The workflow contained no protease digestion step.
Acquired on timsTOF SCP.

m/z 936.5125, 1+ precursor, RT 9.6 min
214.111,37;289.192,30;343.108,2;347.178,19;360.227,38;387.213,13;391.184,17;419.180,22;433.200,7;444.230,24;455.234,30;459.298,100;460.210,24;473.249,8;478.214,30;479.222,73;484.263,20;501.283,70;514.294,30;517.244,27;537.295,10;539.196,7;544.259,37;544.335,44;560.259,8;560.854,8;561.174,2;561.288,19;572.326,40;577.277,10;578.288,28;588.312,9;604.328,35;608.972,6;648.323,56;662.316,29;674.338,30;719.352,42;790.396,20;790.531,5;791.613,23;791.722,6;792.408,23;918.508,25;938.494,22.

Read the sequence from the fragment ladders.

The precursor is at m/z 936.5125, its charge is 1+, and its neutral mass is 935.505 Da.

With water plus a proton (19.018) as the starting point, the y ladder from the C-terminus reads:
y? 289.192: +270.174 = a gap (residues unknown)
y? 360.227: +71.035 = A
y? 459.298: +99.071 = V
What remains between the final y ion and the whole peptide (MH+)? 477.21 = a gap (residues unknown)

From the N-terminus, the b series, with one proton (1.007) as its origin:
b? 347.178: +346.171 = a gap (residues unknown)
b? 478.214: +131.036 = M
b? 577.277: +99.063 = V
b? 648.323: +71.046 = A
b? 719.352: +71.029 = A
b? 790.396: +71.044 = A
MH+ - H2O - last b ion: 128.11 = K

Reading, N- to C-terminus: [346.171]MVAAAK (unresolved stretches are given as masses).

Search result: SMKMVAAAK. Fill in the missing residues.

346.171: SMK, 346.167 by calculation
Its calculated mass is 935.493 Da, and the precursor gives 935.505.

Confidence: near certain, 99%
What each peak is: 459.298 = y5, 648.323 = b6, 719.352 = b7, 360.227 = y4, 478.214 = b4, 289.192 = y3, 918.508 = precursor-H2O, 460.210 = b4-H2O, 790.396 = b8, 347.178 = b3, 391.184 = internal-MKM, 577.277 = b5, 560.259 = b5-NH3